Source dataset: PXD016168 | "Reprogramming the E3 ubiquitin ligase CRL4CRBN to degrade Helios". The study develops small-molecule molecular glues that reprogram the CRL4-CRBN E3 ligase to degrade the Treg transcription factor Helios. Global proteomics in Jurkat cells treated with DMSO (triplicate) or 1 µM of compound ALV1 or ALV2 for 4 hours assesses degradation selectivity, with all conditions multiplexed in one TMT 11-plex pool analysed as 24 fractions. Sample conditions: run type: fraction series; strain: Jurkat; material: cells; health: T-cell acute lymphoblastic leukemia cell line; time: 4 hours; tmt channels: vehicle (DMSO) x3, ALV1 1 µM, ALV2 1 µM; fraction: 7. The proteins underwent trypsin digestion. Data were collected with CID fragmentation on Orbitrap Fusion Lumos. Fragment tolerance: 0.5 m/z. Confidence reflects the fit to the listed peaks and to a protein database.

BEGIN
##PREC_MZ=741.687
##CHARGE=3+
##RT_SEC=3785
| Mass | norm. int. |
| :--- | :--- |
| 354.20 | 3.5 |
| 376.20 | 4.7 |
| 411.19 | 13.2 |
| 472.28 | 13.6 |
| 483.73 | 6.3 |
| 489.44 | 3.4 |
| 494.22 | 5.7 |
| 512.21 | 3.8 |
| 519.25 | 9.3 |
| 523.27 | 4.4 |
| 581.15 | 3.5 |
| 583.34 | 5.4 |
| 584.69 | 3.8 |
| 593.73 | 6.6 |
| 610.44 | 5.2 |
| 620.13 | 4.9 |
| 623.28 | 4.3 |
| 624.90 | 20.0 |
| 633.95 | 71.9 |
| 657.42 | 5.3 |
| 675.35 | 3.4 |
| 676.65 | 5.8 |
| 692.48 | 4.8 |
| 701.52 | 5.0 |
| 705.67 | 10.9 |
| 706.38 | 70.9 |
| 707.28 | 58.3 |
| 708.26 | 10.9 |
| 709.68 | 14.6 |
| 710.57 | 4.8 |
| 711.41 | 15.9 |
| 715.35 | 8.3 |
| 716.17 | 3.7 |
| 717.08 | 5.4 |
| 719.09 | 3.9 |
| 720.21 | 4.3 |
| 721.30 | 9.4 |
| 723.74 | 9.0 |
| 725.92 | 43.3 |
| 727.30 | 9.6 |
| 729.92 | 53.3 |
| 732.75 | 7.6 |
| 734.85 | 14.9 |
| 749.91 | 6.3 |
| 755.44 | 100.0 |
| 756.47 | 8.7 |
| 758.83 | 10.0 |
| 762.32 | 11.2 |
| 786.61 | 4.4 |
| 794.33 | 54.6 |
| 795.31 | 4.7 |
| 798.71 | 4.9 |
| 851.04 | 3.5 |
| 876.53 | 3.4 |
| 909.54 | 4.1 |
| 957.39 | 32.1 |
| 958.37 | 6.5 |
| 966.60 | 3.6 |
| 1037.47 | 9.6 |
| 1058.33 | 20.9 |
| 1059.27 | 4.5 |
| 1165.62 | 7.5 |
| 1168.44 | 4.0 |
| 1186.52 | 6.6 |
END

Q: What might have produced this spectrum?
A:
1. [TMT6plex]-GGGAPWPGGAQTYSPSSTC[Carbamidomethyl]R [0.99]

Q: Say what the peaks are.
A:
  354.20 y6^2+
  472.28 b4
  519.25 b10^2+
  523.27 y4
  583.34 b11^2+
  593.73 y10^2+
  624.90 b12-H2O^2+
  633.95 b12^2+
  706.38 b13-H2O^2+
  707.28 y6
  708.26 y6 13C
  715.35 b13^2+
  725.92 y14-H2O^2+
  727.30 a6
  734.85 y14^2+
  755.44 b6
  756.47 b6 13C
  758.83 b14^2+
  794.33 y7
  795.31 y7 13C
  851.04 b16^2+
  876.53 y16^2+
  909.54 b8
  957.39 y8
  958.37 y8 13C
  966.60 b9
  1037.47 b10
  1058.33 y9
  1059.27 y9 13C
  1165.62 b11
  1168.44 y10-H2O
  1186.52 y10

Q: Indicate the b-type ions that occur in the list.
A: b4, b6, b8, b9, b10, b11, b12, b13, b14 and b16.

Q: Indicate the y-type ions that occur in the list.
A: y4, y6, y7, y8, y9, y10, y14 and y16.